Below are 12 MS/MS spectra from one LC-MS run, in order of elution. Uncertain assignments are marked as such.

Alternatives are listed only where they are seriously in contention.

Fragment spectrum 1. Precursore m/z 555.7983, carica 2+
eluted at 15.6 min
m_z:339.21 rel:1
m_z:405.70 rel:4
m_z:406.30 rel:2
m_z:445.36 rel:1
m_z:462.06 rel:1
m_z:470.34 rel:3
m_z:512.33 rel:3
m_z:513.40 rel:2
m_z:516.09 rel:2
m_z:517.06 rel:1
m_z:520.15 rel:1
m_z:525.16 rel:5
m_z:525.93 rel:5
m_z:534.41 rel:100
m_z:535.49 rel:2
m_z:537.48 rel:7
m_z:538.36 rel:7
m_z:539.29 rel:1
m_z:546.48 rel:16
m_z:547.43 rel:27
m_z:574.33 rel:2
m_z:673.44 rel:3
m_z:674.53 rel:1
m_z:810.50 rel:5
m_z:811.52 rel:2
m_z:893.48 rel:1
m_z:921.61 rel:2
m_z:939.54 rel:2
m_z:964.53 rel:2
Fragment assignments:
y6 673.44
y7 +H 810.50
y7(2+) 405.70
y8 +E 939.54
y8(2+) 470.34
b4 537.48
b7 +ENL 893.48
b8 +A 964.53
y8-H2O 921.61
precursor-H2O(2+) 546.48
y6 M+1 674.53
y7 M+1 811.52
Proposed sequence: [+43.0058]-KEHVENLAK
Certainty: 0.60
Alternative assignments: K[+43.0058]EHVENLAK (0.30)
Precursor neutral mass: 1109.582 Da

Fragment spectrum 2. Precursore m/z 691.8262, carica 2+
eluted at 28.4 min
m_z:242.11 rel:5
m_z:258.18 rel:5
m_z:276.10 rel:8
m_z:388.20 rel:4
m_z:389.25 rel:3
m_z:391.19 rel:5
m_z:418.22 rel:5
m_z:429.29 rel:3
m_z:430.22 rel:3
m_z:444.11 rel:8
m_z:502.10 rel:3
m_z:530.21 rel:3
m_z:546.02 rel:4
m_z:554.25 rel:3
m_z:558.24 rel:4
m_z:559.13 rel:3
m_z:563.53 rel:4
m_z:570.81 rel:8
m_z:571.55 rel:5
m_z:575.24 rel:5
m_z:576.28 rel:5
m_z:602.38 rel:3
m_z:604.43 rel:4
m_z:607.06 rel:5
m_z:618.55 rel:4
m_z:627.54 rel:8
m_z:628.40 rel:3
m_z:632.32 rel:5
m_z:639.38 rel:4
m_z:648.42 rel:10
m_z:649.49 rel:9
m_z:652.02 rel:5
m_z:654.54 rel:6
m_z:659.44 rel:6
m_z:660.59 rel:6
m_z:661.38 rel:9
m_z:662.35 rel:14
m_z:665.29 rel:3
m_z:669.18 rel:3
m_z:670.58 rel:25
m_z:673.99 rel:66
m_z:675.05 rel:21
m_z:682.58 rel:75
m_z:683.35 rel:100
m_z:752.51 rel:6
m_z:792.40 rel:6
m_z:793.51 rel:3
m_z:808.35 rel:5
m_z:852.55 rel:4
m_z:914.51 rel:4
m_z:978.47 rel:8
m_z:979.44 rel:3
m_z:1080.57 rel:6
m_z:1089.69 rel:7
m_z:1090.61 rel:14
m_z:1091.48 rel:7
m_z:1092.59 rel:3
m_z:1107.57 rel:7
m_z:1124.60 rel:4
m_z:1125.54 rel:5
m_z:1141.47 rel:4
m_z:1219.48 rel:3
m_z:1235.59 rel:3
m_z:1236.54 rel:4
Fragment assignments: no assignments
Proposed sequence: unknown
Precursor neutral mass: 1381.638 Da

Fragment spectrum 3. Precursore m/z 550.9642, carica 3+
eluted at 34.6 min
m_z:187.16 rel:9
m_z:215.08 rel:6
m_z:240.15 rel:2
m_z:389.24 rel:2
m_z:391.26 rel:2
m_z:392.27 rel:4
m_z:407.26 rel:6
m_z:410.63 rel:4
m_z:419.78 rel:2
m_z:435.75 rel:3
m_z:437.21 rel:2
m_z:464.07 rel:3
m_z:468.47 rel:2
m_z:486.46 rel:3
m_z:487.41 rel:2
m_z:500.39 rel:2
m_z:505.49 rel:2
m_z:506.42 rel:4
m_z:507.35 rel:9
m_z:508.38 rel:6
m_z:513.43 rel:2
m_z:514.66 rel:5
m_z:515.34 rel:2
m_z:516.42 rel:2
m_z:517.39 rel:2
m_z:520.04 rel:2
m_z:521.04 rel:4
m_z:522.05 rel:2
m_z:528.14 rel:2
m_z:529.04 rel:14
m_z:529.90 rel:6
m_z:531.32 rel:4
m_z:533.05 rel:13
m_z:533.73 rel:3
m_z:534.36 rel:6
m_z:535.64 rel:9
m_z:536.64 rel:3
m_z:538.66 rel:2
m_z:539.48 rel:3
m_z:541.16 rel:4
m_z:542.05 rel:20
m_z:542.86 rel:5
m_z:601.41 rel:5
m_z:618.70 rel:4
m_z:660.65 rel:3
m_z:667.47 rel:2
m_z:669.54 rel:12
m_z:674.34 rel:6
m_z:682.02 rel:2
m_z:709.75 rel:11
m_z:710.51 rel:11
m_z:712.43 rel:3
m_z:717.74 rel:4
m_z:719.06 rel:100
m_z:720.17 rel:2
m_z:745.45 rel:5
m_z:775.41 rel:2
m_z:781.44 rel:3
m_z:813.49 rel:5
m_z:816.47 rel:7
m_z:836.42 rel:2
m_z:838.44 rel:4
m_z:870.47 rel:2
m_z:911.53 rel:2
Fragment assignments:
y7 813.49
y8 +G 870.47
y8(2+) 435.75
y9(2+) +T 486.46
y12(2+) +THQ 669.54
y13(2+) +V 719.06
b2 +TL 215.08
b7 781.44
b7(2+) 391.26
b8 +G 838.44
y13-H2O(2+) 709.75
a2 187.16
Proposed sequence: TLVTHQTGPD[+57.0215]GQVIK
Certainty: 0.40
Alternative assignments: TLVTHQTGPDGQVIK[+57.0215] (0.15); another sequence or form (0.45)
Precursor neutral mass: 1649.871 Da

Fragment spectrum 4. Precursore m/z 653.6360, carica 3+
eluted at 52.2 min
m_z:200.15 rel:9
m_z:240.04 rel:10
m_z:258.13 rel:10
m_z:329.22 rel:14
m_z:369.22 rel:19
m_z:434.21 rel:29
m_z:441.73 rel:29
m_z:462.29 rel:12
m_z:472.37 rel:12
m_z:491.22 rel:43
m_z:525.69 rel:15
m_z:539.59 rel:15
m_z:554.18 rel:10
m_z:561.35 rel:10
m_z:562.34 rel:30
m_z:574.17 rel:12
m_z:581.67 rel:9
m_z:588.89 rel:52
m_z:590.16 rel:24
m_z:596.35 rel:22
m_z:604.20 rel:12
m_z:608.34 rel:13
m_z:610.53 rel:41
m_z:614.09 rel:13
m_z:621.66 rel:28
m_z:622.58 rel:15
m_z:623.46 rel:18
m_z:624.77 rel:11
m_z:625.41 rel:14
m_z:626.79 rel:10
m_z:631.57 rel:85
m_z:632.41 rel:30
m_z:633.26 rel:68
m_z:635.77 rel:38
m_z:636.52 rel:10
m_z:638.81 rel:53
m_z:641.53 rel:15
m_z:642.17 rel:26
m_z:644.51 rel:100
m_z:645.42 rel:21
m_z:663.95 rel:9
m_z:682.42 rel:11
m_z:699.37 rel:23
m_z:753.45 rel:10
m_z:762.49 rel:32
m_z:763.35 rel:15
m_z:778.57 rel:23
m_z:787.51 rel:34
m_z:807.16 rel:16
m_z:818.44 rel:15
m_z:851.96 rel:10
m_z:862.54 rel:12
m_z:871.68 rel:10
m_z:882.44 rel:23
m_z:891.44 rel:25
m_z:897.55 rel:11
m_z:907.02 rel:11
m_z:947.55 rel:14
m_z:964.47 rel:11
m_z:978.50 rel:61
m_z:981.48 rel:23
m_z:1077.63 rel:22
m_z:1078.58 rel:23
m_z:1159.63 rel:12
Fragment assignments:
y4 434.21
y5 +Q 562.34
y6 +A 633.26
y7 +E 762.49
y8 +E 891.44
y9 +S 978.50
y10 +V 1077.63
y10(2+) 539.59
y15(2+) 787.51
y16(2+) +E 851.96
b6 625.41
b7 +Q 753.45
b8 +E 882.44
b9 +V 981.48
b9(2+) 491.22
b12(2+) +SEE 663.95
b13(2+) +A 699.37
b15(2+) +QS 807.16
b16(2+) +E 871.68
b17(2+) +A 907.02
y2-H2O 200.15
y3-H2O 329.22
b3-NH3 369.22
b6-NH3 608.34
b16-H2O(2+) 862.54
Proposed sequence: [+57.0215]-QAEPAAQEVSEEAQSEAK
Certainty: 0.50
Alternative assignments: another sequence or form (0.50)
Precursor neutral mass: 1957.886 Da

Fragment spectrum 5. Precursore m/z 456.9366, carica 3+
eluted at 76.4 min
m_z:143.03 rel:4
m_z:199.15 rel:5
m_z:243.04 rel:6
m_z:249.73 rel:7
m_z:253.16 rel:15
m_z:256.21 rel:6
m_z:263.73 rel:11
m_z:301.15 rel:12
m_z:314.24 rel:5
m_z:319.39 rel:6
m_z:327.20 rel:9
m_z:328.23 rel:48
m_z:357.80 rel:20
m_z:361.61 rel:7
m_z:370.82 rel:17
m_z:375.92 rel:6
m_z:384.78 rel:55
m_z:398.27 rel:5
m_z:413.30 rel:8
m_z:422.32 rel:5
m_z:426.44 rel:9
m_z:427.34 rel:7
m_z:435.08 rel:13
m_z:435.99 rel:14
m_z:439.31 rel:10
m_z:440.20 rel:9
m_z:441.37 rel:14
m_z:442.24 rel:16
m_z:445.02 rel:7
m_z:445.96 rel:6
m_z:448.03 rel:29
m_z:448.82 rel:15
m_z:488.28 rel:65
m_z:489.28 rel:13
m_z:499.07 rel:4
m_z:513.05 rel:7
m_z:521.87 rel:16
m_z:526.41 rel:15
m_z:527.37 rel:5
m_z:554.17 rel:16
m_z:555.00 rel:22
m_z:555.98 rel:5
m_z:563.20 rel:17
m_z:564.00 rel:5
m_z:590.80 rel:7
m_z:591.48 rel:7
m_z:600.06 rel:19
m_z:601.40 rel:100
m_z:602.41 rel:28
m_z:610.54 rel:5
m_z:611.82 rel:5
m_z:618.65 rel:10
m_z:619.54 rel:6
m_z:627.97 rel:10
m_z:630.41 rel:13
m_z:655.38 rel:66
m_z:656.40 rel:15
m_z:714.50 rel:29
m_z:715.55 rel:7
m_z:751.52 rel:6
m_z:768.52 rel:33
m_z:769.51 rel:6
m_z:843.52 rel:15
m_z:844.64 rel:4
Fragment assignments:
y4 488.28
y5 +I 601.40
y5(2+) 301.15
y6 +L 714.50
y6(2+) 357.80
y7 +E 843.52
y7(2+) 422.32
y9(2+) +AQ 521.87
y10(2+) +R 600.06
b2 +[+57.0215]-IR 327.20
b3 +A 398.27
b4 +Q 526.41
b4(2+) 263.73
b5 +E 655.38
b5(2+) 328.23
b6 +L 768.52
b6(2+) 384.78
b7(2+) +I 441.37
b10(2+) +NNL 611.82
y7-H2O(2+) 413.30
y4 M+1 489.28
b4 M+1 527.37
y5 M+1 602.41
b5 M+1 656.40
y6 M+1 715.55
b6 M+1 769.51
y7 M+1 844.64
Proposed sequence: [+57.0215]-IRAQELINNLK
Certainty: 0.65
Alternative assignments: another sequence or form (0.35)
Precursor neutral mass: 1367.788 Da

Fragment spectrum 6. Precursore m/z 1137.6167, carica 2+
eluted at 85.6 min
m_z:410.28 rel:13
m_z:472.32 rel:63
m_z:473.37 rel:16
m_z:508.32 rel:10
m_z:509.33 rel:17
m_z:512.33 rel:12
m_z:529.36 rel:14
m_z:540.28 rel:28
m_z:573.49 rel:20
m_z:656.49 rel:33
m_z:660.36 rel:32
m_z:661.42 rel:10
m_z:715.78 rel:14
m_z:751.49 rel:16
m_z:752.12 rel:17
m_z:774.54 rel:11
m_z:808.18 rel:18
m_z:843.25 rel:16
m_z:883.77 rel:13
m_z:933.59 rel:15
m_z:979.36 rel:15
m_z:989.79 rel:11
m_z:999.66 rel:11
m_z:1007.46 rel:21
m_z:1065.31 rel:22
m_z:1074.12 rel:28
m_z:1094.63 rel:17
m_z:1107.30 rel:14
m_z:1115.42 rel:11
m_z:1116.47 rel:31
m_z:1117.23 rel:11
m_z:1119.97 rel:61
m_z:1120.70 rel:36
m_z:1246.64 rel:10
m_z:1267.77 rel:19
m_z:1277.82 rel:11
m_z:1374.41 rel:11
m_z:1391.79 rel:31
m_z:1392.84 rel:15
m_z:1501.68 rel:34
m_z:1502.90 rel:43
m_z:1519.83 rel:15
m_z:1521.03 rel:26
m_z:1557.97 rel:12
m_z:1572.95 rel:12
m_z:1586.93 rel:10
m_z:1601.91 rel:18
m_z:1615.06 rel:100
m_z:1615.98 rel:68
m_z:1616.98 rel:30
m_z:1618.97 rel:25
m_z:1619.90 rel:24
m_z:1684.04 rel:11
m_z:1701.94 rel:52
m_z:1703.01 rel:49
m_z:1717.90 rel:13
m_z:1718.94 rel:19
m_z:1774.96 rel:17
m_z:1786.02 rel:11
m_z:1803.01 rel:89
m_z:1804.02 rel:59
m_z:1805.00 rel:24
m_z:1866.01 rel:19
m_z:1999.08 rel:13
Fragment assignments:
y4 472.32
y5 +T 573.49
y6 +S 660.36
y9 +YAI 1007.46
y11 +NR 1277.82
y12 +N 1391.79
y13 +Q 1519.83
y14 +V 1618.97
y15 +V 1717.90
y17(2+) +IF 989.79
b4 410.28
b6 +FV 656.49
b8 +VQ 883.77
b11 +NNR 1267.77
b13 +YA 1501.68
b14 +I 1615.06
b14(2+) 808.18
b15 +S 1701.94
b16 +T 1803.01
b18 +PV 1999.08
y14-NH3 1601.91
b10-NH3 1094.63
b15-H2O 1684.04
b16-NH3 1786.02
a5 529.36
a14 1586.93
a16 1774.96
b13(2+) or y13-H2O(2+) 751.49
y4 M+1 473.37
y6 M+1 661.42
y12 M+1 1392.84
b14 M+1 1615.98
y14 M+1 1619.90
b15 M+1 1703.01
b16 M+1 1804.02
Proposed sequence: [+57.0215]-APAIFVVQNNRYAISTPVEK
Certainty: 0.65
Alternative assignments: another sequence or form (0.35)
Precursor neutral mass: 2273.219 Da

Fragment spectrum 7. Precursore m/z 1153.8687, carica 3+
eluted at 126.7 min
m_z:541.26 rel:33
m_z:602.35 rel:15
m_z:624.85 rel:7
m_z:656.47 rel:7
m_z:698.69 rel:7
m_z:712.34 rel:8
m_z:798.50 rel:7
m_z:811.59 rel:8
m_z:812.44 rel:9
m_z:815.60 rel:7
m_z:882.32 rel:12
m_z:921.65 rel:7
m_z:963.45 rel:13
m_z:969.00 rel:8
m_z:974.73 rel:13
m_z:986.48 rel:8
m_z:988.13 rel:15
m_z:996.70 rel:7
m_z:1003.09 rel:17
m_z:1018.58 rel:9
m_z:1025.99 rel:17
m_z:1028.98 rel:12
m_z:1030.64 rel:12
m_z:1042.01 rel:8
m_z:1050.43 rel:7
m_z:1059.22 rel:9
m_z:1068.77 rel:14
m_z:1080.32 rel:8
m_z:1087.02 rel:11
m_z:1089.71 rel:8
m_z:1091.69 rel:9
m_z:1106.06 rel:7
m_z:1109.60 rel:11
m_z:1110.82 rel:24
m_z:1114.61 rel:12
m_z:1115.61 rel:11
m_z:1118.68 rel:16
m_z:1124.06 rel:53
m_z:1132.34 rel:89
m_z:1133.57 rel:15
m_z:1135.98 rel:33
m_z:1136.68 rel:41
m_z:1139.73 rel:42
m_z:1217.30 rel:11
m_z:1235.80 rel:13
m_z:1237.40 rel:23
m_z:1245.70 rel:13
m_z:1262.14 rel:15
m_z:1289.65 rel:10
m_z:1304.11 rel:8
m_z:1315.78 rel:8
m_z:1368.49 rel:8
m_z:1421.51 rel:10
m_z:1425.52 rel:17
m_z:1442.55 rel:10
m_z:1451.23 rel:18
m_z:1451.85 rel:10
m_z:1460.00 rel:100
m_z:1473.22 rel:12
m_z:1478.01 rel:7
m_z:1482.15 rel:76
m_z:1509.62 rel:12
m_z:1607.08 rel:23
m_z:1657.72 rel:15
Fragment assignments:
y21(2+) 1289.65
y24(2+) +PN[+0.9840]E 1460.00
y25(2+) +V 1509.62
b5 541.26
b8 +PN[+0.9840]E 882.32
b12(2+) 656.47
b17(2+) 1025.99
b22(2+) 1304.11
b23(2+) +Q 1368.49
b24(2+) +D 1425.52
b25(2+) +I 1482.15
y24-H2O(2+) 1451.23
b25-H2O(2+) 1473.22
b19-H2O(2+) or y18-H2O(2+) 1109.60
y18(2+) or b19(2+) 1118.68
Proposed sequence: TQVLVPN[+0.9840]ELTQSFFERC[+57.0215]QGQQDQDISYNN
Certainty: 0.65
Alternative assignments: another sequence or form (0.35)
Precursor neutral mass: 3458.584 Da

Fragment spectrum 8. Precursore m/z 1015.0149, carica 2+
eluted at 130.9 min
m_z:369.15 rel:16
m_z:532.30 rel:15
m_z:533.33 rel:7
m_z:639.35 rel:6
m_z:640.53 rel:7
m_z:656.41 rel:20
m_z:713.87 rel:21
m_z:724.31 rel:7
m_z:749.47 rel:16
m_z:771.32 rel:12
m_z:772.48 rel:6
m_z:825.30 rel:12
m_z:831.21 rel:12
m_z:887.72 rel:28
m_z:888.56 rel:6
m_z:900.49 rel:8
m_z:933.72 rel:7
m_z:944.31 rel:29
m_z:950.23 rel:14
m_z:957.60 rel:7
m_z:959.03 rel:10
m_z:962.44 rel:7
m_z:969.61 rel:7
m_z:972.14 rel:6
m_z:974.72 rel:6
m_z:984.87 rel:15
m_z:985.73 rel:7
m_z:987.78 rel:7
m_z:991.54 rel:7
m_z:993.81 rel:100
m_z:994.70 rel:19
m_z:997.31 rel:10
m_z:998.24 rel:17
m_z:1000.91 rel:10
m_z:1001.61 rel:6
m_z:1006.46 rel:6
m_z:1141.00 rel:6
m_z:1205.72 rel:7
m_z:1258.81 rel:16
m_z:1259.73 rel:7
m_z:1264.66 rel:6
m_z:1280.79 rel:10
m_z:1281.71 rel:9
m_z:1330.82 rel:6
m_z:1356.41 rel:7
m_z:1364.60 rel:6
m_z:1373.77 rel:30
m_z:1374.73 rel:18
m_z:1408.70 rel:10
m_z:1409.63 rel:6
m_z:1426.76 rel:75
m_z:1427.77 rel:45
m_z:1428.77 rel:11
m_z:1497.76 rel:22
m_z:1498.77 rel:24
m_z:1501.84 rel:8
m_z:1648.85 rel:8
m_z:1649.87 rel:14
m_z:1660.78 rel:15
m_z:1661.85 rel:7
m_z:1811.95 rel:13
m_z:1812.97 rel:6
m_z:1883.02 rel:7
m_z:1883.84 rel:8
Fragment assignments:
y5 656.41
y6 +D 771.32
y11 1426.76
y11(2+) 713.87
y12 +A 1497.76
y12(2+) 749.47
y13 +Y 1660.78
y13(2+) 831.21
y14(2+) +L 887.72
y15(2+) +I 944.31
b3 +[+43.0058]-VIL 369.15
b4 +Y 532.30
b8 987.78
b10 +RD 1258.81
b11 +D 1373.77
b12 +Q 1501.84
b13 +F 1648.85
b14 +Y 1811.95
b15 +A 1883.02
y5-NH3 639.35
y11-H2O 1408.70
b8-H2O 969.61
b4 M+1 533.33
y6 M+1 772.48
b10 M+1 1259.73
b11 M+1 1374.73
y11 M+1 1427.77
y12 M+1 1498.77
y13 M+1 1661.85
b14 M+1 1812.97
b15 M+1 1883.84
Proposed sequence: [+43.0058]-VILYAPTWRDDQFYAK
Certainty: 0.90
Modifications: carbamylation on the N-terminus
Precursor error: +2.3 ppm
Intensity explained: 58%
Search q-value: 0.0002
Precursor neutral mass: 2028.015 Da
Stretches of unproven order: P6-W8, R9-D10

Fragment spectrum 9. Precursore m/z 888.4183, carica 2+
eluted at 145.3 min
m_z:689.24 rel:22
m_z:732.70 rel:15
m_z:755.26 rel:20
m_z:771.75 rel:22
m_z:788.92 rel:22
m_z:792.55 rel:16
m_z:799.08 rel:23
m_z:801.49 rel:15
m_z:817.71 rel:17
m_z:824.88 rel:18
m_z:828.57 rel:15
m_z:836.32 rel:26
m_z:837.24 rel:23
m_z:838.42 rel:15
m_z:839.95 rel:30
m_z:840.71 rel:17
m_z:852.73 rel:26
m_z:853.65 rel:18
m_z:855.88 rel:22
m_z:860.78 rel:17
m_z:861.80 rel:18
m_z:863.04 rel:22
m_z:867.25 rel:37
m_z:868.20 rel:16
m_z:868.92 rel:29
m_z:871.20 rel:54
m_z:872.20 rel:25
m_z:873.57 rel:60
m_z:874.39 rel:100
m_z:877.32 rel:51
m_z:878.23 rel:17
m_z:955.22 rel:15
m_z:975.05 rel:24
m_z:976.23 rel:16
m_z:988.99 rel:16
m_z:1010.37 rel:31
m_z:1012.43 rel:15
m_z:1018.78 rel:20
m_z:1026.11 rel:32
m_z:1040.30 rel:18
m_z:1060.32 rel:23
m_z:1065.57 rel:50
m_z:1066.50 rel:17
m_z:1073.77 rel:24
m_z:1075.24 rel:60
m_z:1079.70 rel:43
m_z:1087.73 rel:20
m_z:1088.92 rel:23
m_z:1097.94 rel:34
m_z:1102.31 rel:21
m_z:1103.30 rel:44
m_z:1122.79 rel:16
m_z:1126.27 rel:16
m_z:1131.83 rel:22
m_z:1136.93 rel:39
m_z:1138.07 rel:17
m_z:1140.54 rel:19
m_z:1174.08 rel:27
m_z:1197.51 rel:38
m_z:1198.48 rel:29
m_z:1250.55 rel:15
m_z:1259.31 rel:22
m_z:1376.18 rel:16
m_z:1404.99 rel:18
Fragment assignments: no assignments
Proposed sequence: unknown
Precursor neutral mass: 1774.822 Da

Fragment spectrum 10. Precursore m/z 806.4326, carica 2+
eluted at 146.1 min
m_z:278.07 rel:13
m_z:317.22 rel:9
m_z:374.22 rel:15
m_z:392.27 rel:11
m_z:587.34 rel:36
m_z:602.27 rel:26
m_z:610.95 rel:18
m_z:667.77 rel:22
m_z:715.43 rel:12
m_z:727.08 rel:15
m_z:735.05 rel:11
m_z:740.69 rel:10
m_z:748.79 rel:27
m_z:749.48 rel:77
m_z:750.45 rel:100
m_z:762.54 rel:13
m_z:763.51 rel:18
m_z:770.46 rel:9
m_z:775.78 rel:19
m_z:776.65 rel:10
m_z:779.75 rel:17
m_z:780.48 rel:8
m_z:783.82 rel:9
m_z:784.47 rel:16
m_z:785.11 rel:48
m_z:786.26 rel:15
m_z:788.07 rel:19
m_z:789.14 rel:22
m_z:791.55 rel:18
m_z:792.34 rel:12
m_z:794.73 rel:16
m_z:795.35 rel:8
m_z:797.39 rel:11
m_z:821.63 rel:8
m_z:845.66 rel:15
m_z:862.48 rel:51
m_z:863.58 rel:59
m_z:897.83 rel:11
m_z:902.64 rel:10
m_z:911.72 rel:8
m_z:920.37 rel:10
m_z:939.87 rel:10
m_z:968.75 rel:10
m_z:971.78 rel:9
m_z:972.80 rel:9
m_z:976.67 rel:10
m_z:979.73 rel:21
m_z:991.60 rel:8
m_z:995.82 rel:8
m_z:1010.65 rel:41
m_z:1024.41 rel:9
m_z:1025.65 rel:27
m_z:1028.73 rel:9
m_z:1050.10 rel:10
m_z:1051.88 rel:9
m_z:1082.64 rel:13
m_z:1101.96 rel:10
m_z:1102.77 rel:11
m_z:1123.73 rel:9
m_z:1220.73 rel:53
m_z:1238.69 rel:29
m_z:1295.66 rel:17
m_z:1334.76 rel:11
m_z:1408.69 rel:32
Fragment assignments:
y3 +LGK 317.22
y7 587.34
y8 +Y 750.45
y9 +I 863.58
y10 +F 1010.65
y11 +L 1123.73
y12 +P 1220.73
y12(2+) 610.95
y13 +N 1334.76
b2 +[+43.0058]-AY 278.07
b3 +N 392.27
b5 +PL 602.27
b7 +FI 862.48
b8 +Y 1025.65
b9 +G 1082.64
b11 +GV 1238.69
b12 +G 1295.66
b13 +L 1408.69
y4 or b3-H2O 374.22
b6 or y14(2+) 749.48
precursor-H2O(2+) 797.39
Proposed sequence: [+43.0058]-AYNPLFIYGGVGLGK
Certainty: 0.90
Modifications: carbamylation on the N-terminus
Precursor error: +3.1 ppm
Intensity explained: 53%
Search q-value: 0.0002
Precursor neutral mass: 1610.851 Da
Stretches of unproven order: A1-Y2, G10-V11, G14-K15

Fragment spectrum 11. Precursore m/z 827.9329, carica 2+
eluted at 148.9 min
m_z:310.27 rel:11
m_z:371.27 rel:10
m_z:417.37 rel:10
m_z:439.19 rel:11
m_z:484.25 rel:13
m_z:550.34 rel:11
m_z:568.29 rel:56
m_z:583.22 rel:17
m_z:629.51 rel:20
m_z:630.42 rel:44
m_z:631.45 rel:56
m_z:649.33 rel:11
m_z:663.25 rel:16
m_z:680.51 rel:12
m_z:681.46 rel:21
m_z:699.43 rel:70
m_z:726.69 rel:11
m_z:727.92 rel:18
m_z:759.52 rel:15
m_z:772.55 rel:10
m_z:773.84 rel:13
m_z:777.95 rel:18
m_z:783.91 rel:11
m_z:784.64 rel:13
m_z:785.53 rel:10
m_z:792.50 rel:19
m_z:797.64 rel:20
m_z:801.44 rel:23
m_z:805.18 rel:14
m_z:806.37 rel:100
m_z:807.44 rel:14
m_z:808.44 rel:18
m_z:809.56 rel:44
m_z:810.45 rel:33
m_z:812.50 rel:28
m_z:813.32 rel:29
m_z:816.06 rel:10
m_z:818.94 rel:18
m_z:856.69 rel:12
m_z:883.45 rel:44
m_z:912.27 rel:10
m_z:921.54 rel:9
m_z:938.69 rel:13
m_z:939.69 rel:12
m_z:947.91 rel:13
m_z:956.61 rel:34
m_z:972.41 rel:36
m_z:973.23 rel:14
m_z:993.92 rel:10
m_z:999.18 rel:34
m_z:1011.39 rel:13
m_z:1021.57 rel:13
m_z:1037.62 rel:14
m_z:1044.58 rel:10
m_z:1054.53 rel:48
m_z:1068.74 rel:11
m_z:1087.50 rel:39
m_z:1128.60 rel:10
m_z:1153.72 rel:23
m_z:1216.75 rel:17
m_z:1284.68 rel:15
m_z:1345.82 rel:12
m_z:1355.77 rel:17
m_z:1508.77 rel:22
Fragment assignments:
y2 +YK 310.27
y3 +E 439.19
y4 +E 568.29
y5 +M 699.43
y6 +L 812.50
y7 +A 883.45
y8 +K[+43.0058] 1054.53
y9 +V 1153.72
y10 +M 1284.68
y11 +A 1355.77
y12(2+) +V 727.92
b4 371.27
b7 +MVK[+43.0058] 772.55
b9 +AL 956.61
b10 +M 1087.50
b11 +E 1216.75
b12 +E 1345.82
b13 +Y 1508.77
b5-H2O 484.25
precursor-H2O(2+) 818.94
Proposed sequence: TVVAMVK[+43.0058]ALMEEYK
Certainty: 0.90
Modifications: carbamylation on K7
Precursor error: +2.6 ppm
Intensity explained: 37%
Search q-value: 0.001
Precursor neutral mass: 1653.851 Da
Stretches of unproven order: T1-V2

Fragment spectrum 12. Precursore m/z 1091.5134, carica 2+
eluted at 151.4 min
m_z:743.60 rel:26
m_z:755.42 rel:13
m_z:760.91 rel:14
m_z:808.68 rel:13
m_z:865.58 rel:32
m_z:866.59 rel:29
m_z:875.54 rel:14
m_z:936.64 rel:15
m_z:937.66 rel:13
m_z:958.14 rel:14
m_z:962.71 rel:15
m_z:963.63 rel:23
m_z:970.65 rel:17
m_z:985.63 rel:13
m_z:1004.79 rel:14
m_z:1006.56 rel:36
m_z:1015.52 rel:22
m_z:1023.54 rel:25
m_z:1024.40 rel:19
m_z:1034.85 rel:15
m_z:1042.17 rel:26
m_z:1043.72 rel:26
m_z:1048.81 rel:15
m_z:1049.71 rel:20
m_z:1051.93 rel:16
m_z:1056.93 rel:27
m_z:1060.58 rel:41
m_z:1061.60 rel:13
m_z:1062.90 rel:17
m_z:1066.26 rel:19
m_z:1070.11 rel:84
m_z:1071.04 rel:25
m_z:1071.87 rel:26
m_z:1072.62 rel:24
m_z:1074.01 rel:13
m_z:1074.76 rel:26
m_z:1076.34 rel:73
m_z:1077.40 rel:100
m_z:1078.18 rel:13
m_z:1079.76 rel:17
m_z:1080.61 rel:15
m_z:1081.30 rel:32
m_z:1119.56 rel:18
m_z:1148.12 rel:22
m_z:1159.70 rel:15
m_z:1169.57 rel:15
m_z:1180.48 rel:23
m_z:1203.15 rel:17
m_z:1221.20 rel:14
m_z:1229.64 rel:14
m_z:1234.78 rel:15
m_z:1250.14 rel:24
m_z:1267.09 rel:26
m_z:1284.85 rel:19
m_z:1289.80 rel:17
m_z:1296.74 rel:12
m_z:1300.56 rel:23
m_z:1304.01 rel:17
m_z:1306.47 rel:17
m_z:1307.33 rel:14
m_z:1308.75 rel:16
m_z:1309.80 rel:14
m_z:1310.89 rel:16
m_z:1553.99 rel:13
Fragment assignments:
y7 865.58
y8 +A 936.64
y9 +S 1023.54
y12 +GEV 1308.75
y17(2+) 970.65
b6 743.60
b9 +MGE 1060.58
b10 +V 1159.70
b11-NH3 1229.64
y9 M+1 1024.40
b9 M+1 1061.60
y12 M+1 1309.80
Proposed sequence: [+43.0058]-QASNWLMGEVSAYLNAEQK
Certainty: 0.35
Alternative assignments: another sequence or form (0.65)
Precursor neutral mass: 2181.012 Da

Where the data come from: The sample was taken from Bacillus subtilis subsp. subtilis str. 168. Sample details: strain: 168 trp+; material: cells; extract: Lys-C digest; method: LTQ Orbitrap Elite, CID. Fragmentation: CID. Fragment masses are of low resolution, good to about 0.5 m/z.